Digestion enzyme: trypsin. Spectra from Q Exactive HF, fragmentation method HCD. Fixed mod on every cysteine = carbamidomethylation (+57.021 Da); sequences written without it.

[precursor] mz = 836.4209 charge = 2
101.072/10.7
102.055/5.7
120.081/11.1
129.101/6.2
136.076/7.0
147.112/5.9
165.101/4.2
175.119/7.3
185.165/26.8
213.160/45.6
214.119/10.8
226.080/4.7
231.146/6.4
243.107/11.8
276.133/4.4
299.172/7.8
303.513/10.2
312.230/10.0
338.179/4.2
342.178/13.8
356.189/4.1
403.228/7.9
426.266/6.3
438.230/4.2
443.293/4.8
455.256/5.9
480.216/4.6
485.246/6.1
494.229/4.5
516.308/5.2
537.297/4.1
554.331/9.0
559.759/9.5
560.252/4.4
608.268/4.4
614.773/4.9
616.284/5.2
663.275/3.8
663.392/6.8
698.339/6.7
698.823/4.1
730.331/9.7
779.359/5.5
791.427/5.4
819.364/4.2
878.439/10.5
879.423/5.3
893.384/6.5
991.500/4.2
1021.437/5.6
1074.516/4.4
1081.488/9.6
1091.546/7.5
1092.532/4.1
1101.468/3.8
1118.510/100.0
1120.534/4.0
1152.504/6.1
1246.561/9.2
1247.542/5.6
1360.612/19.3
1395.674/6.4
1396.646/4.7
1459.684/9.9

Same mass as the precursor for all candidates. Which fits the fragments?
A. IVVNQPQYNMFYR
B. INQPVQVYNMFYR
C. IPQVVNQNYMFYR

Choice A (IVVNQPQYNMFYR). Matched b and y ions stand at 16 for A, 8 for B and 7 for C.

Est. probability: 0.99
Peak labels: 101.072 is immonium Q, 120.081 is immonium F, 136.076 is immonium Y, 175.119 is y1, 185.165 is a2, 213.160 is b2, 214.119 is VN internal, 243.107 is NQ internal, 312.230 is b3, 338.179 is y2, 342.178 is VNQ internal, 426.266 is b4, 485.246 is y3, 537.297 is b5-NH3, 554.331 is b5, 559.759 is y8 2+, 616.284 is y4, 730.331 is y5, 893.384 is y6, 1021.437 is y7, 1101.468 is y8-NH3, 1118.510 is y8, 1246.561 is y9, 1360.612 is y10, 1459.684 is y11